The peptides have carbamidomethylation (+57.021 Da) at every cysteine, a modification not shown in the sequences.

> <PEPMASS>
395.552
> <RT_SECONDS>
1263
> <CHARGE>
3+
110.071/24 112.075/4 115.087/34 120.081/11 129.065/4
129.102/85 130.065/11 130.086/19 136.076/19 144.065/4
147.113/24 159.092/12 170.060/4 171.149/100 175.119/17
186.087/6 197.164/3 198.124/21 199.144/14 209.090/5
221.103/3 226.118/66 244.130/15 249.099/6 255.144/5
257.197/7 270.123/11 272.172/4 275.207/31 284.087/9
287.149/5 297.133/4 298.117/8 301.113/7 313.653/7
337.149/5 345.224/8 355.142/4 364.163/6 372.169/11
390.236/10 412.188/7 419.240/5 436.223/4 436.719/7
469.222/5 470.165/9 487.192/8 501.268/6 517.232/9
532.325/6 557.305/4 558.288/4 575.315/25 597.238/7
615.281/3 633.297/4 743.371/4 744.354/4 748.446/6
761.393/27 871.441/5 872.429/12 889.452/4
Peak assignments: 147.113 [y1+]; 275.207 [y2+]; 390.236 [y3+]; 575.315 [y5+]; 761.393 [y6+]; 889.452 [y7+]; 199.144 [b2+]; 129.102 [y1-H2O+]; 130.086 [y1-NH3+]; 257.197 [y2-H2O+]; 501.268 [y4-NH3+]; 557.305 [y5-H2O+]; 558.288 [y5-NH3+]; 871.441 [y7-H2O+]; 872.429 [y7-NH3+]; 436.223 [y7-H2O++]; 436.719 [y7-NH3++]; 171.149 [a2+]; 301.113 [int(GQD)]; 372.169 [int(QWG)]; 469.222 [int(PQWG)]; 487.192 [int(WGQD)]; 159.092 [imm(W)]
Proposed sequence: VVPQWGQDKK
Probability: 0.99
Competing matches: none
PTMs: none
Chemical formula: C54H85N15O15
Precursor neutral mass: 1183.634 Da
Residues whose order the peaks leave open: G6-Q7

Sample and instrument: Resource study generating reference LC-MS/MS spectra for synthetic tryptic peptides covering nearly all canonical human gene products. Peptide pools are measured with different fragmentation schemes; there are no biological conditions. Sample conditions: run type: standard. Fragment ions were generated by HCD. These are synthetic peptides, not a digest.